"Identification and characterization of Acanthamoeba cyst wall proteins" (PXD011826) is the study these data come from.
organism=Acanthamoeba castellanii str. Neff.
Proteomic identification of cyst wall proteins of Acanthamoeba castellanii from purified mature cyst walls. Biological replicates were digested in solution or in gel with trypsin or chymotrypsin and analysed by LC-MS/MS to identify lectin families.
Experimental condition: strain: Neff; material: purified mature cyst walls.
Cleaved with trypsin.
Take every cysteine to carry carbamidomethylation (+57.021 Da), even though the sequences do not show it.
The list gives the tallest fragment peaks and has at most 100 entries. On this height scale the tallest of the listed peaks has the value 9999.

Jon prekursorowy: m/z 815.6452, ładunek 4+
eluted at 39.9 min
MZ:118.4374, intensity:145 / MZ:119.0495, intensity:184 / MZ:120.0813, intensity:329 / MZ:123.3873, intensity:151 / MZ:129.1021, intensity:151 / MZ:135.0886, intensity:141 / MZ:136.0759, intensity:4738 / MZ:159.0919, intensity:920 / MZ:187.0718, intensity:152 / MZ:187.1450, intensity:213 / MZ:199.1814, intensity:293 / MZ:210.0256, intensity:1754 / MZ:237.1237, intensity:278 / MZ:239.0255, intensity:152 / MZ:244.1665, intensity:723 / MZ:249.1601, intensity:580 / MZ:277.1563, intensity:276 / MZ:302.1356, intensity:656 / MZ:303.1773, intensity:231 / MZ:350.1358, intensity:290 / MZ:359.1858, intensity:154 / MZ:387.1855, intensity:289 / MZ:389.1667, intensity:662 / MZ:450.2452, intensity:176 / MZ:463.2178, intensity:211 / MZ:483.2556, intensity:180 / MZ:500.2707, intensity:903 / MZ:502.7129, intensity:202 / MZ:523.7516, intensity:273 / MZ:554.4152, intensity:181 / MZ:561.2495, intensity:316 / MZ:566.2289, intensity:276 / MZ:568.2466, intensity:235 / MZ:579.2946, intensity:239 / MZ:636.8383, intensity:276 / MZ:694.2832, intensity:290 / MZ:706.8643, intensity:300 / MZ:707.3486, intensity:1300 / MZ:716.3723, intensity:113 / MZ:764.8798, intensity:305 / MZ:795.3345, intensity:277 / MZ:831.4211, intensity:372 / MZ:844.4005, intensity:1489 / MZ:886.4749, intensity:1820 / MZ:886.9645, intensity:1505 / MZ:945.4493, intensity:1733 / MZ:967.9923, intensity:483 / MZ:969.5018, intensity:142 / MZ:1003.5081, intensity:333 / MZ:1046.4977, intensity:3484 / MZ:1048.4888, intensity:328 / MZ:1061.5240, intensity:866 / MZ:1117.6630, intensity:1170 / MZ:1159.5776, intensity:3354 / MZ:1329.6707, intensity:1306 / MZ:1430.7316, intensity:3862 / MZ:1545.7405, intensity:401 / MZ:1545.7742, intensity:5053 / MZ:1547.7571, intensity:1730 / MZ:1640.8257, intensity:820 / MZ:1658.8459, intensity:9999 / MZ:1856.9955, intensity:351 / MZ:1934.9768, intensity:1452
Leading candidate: YTWDQTASSVDAYIIDTGILTTHQEFAGR, probability 0.99
Modified residues: none; Chemical formula: C145H215N37O49; Monoisotopic mass: 3258.5469 Da; Bond coverage: 19 of 28; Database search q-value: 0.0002; Protein match: Peptidase S8 and S53 subtilisin kexin sedolisin, putative (ACA1_223330, L8GSQ9); Protein positions: 154-182; Neutral mass: 3258.552 Da
Identified fragments:
303.1773 y3
450.2452 y4
579.2946 y5
707.3486 y6
844.4005 y7
945.4493 y8
1046.4977 y9
523.7516 y9^2+
1159.5776 y10
636.8383 y11^2+
1329.6707 y12
1430.7316 y13
1545.7742 y14
1658.8459 y15
886.4749 y16^2+
1934.9768 y17
967.9923 y17^2+
1003.5081 y18^2+
566.2289 b4
694.2832 b5
795.3345 b6
706.8643 y13-H2O^2+
764.8798 y14-NH3^2+
1640.8257 y15-H2O
237.1237 a2
187.0718 int(DA)
249.1601 int(YI-CO)
277.1563 int(YI)
302.1356 int(SVD)
350.1358 int(DAY)
387.1855 int(IDTG)
389.1667 int(SSVD)
463.2178 int(DAYI)
120.0813 imm. F
136.0759 imm. Y
159.0919 imm. W